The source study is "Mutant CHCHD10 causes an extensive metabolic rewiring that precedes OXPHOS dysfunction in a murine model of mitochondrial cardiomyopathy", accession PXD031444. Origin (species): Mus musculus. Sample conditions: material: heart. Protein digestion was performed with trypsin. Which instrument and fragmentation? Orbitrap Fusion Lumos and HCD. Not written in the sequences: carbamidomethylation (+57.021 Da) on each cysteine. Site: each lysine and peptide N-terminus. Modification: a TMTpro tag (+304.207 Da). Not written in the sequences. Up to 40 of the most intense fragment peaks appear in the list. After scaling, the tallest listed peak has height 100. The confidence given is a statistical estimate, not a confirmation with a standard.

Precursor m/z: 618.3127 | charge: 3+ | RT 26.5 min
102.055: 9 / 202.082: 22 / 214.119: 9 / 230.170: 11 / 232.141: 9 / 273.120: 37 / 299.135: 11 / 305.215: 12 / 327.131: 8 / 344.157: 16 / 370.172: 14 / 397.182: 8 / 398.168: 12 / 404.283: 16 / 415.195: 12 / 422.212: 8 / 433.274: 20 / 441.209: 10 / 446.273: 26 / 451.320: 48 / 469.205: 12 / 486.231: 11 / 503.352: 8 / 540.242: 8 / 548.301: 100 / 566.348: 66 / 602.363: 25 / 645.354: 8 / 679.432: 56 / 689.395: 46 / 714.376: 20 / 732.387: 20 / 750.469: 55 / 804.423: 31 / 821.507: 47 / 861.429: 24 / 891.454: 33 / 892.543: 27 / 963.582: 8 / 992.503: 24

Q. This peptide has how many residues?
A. 15 residues long.

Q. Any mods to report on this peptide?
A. No, none.

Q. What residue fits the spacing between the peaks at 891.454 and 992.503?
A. The gap is 101.049, which matches threonine (T), residue mass 101.048.

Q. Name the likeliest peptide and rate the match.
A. QDPSETSDSGVTLGR
Match probability: 0.99
Also possible: none in contention

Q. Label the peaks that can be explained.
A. 232.141 = y2, 446.273 = y4, 602.363 = y6, 689.395 = y7, 804.423 = y8, 891.454 = y9, 992.503 = y10, 433.274 = b1, 548.301 = b2, 645.354 = b3, 732.387 = b4, 861.429 = b5, 714.376 = b4-H2O, 102.055 = imm(E), 305.215 = intact tag

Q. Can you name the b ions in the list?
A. b1, b2, b3, b4 and b5.

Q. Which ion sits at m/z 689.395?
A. The signal at m/z 689.395 corresponds to y7, namely the last 7 residues (SGVTLGR), charge 1+.

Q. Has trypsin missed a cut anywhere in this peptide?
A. Zero.

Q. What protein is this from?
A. Laminin subunit alpha-4 (Lama4, P97927), residues 45 to 59.